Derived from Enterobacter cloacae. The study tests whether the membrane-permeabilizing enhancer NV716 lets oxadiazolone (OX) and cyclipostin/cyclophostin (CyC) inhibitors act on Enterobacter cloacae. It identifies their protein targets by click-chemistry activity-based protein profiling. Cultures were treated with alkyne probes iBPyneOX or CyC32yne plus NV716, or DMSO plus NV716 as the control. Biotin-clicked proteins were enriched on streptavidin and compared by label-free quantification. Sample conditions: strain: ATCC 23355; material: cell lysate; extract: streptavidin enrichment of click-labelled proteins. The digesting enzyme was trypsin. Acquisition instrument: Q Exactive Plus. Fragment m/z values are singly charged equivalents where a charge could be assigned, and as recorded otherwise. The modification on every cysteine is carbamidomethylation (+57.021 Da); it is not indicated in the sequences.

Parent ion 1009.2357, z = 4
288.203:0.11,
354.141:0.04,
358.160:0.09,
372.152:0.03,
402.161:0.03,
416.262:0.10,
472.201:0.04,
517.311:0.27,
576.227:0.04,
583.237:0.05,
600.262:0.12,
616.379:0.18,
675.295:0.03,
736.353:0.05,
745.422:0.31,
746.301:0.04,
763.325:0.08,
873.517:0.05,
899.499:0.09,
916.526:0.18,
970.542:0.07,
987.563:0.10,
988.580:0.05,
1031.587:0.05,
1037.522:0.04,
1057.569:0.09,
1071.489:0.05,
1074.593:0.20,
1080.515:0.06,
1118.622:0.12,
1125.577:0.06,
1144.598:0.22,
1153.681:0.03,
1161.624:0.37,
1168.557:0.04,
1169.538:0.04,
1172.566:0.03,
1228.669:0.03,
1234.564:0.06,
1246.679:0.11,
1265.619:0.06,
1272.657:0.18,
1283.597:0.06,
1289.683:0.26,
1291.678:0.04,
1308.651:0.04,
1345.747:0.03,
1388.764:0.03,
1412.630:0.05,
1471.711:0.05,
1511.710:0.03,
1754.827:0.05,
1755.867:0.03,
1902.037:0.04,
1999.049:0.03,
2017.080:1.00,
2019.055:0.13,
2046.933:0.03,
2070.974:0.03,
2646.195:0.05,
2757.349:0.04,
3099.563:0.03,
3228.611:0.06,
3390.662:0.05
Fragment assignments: 288.203 [y2] | 416.262 [y3] | 517.311 [y4] | 616.379 [y5] | 745.422 [y6] | 916.526 [y7] | 987.563 [y8] | 1074.593 [y9] | 1161.624 [y10] | 1289.683 [y11] | 1388.764 [y12] | 358.160 [b3] | 472.201 [b4] | 600.262 [b5] | 763.325 [b6] | 1234.564 [b10] | 2070.974 [b17] | 2646.195 [b23] | 899.499 [y7-NH3] | 970.542 [y8-NH3] | 1057.569 [y9-NH3] | 1144.598 [y10-NH3] | 1272.657 [y11-NH3] | 583.237 [b5-NH3] | 746.301 [b6-NH3] | 354.141 [internal ENQ-H2O] | 372.152 [internal ENQ] | 402.161 [internal SGQE]
Rank 1: DIENQYETQITQIEHEVSSSGQEVQSSAK[Carbamyl]EVTQLR
Reliability: 90%
Precursor mass error: -0.3 ppm
Cleavages seen: 17 of 34
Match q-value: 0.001
Organism: Homo sapiens
Order not fixed by the main ion series: D1-E3, E7-I10, T11-V17, S18-E23, L34-R35